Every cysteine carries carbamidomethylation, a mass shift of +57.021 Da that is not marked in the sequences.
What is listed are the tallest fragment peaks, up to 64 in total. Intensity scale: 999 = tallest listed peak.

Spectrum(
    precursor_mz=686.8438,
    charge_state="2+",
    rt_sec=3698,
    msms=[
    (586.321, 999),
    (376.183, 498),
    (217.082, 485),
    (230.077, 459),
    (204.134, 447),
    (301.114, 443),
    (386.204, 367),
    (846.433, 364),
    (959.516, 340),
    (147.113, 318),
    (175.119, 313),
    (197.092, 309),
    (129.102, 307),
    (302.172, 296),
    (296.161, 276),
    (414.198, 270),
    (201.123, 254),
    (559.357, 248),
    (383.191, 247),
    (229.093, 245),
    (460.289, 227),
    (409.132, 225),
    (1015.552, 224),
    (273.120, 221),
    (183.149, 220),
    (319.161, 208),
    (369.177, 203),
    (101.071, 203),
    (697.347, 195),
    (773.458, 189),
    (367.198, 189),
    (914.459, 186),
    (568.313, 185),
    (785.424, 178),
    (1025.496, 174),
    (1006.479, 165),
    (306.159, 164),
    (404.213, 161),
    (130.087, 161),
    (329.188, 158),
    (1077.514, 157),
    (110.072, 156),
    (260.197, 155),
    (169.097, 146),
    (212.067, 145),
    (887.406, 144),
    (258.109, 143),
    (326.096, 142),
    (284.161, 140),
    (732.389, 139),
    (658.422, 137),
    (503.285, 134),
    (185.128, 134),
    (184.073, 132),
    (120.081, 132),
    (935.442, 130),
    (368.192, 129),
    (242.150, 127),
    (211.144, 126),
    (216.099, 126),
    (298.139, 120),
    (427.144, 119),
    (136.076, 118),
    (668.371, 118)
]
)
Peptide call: NNENQDVVALTR
Probability correct: 90%
Competing matches: nothing close
Modifications: none | Elemental formula: C55H93N19O22 | Calculated mass: 1371.6743 Da | Error: -0.9 ppm | Neutral mass: 1371.673 Da
Peak identities: {"imm. Q": 101.07, "y1": 175.12, "b2-NH3": 212.07, "b2": 229.09, "y4": 460.29, "y5": 559.36, "y6": 658.42, "y7": 773.46, "y9": 1015.55}

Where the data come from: Species listed for the study: Caenorhabditis elegans and Homo sapiens. Proteins were proteolysed with trypsin. Spectra from Q Exactive HF, fragmentation method HCD.